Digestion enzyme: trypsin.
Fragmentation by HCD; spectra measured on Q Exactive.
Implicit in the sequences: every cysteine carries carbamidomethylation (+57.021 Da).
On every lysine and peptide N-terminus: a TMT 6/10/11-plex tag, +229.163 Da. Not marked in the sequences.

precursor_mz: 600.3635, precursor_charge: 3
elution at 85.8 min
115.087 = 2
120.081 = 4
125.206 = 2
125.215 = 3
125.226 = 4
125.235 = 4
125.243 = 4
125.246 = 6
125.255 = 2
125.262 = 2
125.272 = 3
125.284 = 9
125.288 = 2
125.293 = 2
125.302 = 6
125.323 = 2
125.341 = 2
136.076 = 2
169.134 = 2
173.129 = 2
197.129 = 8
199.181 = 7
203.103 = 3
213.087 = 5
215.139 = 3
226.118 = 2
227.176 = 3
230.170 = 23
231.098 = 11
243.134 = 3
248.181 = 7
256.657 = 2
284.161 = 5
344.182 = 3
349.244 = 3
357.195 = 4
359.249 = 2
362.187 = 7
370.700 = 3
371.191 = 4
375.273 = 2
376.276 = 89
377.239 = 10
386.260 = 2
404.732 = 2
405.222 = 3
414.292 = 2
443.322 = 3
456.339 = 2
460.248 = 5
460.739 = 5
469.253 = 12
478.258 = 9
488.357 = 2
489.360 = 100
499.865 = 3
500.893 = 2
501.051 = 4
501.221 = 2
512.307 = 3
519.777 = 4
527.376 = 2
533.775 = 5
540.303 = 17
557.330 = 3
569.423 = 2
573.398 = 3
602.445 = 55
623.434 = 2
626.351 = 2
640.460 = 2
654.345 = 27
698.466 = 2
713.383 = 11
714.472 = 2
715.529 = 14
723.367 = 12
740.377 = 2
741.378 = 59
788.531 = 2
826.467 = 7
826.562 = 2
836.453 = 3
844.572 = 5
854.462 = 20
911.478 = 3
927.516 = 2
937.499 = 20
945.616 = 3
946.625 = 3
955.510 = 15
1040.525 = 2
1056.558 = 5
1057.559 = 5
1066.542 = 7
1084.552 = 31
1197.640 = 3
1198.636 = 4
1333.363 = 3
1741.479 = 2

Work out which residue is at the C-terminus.
It is lysine (K).

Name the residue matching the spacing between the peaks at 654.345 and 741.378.
For a gap of 87.033, the match is serine (S), with residue mass 87.032.

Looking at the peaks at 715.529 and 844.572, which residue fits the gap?
Difference 129.043, in line with glutamate (E) (residue mass 129.043).

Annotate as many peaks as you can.
- 376.276: y1
- 489.360: y2
- 602.445: y3
- 715.529: y4
- 844.572: y5
- 945.616: y6
- 377.239: b1
- 540.303: b2
- 654.345: b3
- 741.378: b4
- 854.462: b5
- 955.510: b6
- 1084.552: b7
- 1197.640: b8
- 359.249: y1-NH3
- 826.562: y5-H2O
- 723.367: b4-H2O
- 836.453: b5-H2O
- 937.499: b6-H2O
- 1066.542: b7-H2O
- 349.244: a1
- 512.307: a2
- 626.351: a3
- 713.383: a4
- 826.467: a5
- 927.516: a6
- 1056.558: a7
- 197.129: int. LT-H2O
- 199.181: int. IL-CO
- 203.103: int. TE-CO
- 213.087: int. TE-H2O
- 215.139: int. LT
- 227.176: int. IL
- 231.098: int. TE
- 243.134: int. EI
- 344.182: int. LTE
- 120.081: Imm-F
- 136.076: Imm-Y
- 230.170: tag ion
- 946.625: y6 iso1
- 1057.559: a7 iso1
- 1198.636: b8 iso1

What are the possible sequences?
FYNSLTEILLK
Est. probability: 0.99
Not ruled out: none found

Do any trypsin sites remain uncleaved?
Missed cleavages: none.